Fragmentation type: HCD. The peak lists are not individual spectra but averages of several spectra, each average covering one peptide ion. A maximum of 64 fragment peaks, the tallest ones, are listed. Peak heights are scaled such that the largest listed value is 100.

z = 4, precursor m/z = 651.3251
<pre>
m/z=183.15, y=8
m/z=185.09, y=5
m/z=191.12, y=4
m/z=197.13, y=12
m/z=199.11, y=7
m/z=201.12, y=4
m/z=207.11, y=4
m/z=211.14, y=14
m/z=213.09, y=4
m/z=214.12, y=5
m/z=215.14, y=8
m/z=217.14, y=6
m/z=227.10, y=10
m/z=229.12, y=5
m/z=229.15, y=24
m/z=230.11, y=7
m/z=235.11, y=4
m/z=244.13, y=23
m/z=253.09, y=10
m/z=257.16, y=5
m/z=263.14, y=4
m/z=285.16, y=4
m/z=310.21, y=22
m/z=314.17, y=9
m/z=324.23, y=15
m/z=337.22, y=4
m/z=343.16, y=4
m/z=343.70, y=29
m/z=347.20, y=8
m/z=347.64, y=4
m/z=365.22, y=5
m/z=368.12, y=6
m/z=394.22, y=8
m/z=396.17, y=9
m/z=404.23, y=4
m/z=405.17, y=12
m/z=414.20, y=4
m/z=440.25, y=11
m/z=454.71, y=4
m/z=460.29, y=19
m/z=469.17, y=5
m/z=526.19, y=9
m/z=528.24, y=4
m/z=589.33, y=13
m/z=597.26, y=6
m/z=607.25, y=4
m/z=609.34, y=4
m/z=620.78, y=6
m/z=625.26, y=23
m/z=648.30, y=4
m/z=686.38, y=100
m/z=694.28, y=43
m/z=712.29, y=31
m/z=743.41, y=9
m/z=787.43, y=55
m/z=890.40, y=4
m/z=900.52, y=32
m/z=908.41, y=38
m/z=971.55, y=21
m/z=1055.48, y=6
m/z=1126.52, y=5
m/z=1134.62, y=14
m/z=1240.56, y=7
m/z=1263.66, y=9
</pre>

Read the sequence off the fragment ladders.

The neutral mass calculated from the precursor m/z 651.3251 and charge 4+ is 2601.271 Da.

Series: y; read from: C-terminus; start: water plus a proton (19.018):
y ion 347.20: +328.18 = an unresolved gap
y ion 460.29: +113.09 = L/I
y ion 589.33: +129.04 = E
y ion 686.38: +97.05 = P
y ion 787.43: +101.05 = T
y ion 900.52: +113.09 = L/I
y ion 971.55: +71.03 = A
y ion 1134.62: +163.07 = Y
y ion 1263.66: +129.04 = E
From the last y ion to the intact peptide (MH+): 1338.62 = an unresolved gap

b ladder from the N-terminus, baseline proton = 1.007:
b2 253.09: +252.08 = possibly D + H
b3 368.12: +115.03 = D
b4 469.17: +101.05 = T
b5 526.19: +57.02 = G
b6 625.26: +99.07 = V
b7 712.29: +87.03 = S
b9 908.41: +196.12 = possibly P + V
b10 1055.48: +147.07 = F
b11 1126.52: +71.04 = A
b ion 1240.56: +114.04 = possibly N, or G + G

The complement of y 1263.66 lies 99.07 from b 1240.56: V

These singly charged ions give only part of the sequence: [gap 252.08]DTGVS[gap 196.12]FA[gap 114.04]VEYALTPEL[gap 328.18]. Any L could be I.

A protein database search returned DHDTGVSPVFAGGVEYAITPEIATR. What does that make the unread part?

- DH: calculated 252.086, observed 252.08
- PV: calculated 196.121, observed 196.12
- GG: calculated 114.043, observed 114.04
- ATR: calculated 328.186, observed 328.18
Total: 2601.271 Da calculated, 2601.271 Da from the precursor.

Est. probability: 0.99
Assigned peaks: y6 = 686.38; y7 = 787.43; b7-18 = 694.28; b9 = 908.41; y8 = 900.52; b7 = 712.29; y6^2 = 343.70; int. GVS = 244.13; b6 = 625.26; y9 = 971.55; y4 = 460.29; y10 = 1134.62; y5 = 589.33; int. PV = 197.13; b8^2 = 405.17; b2 = 253.09; int. PE = 227.10; b5 = 526.19; y11 = 1263.66; b8-18^2 = 396.17; int. EIA = 314.17; int. IT = 215.14; y7^2 = 394.22; y3 = 347.20; b13 = 1240.56; int. TP = 199.11; b13^2 = 620.78; b10 = 1055.48; b3 = 368.12; a6 = 597.26; int. SP = 185.09; int. GGV = 214.12; int. VE = 229.12; b4 = 469.17; b11 = 1126.52; int. GGVE = 343.16; b7-18^2 = 347.64; int. VE-28 = 201.12; b10^2 = 528.24; b9-18 = 890.40; int. AGGV = 285.16; b9^2 = 454.71; int. YA-28 = 207.11; int. YA = 235.11; b6-18 = 607.25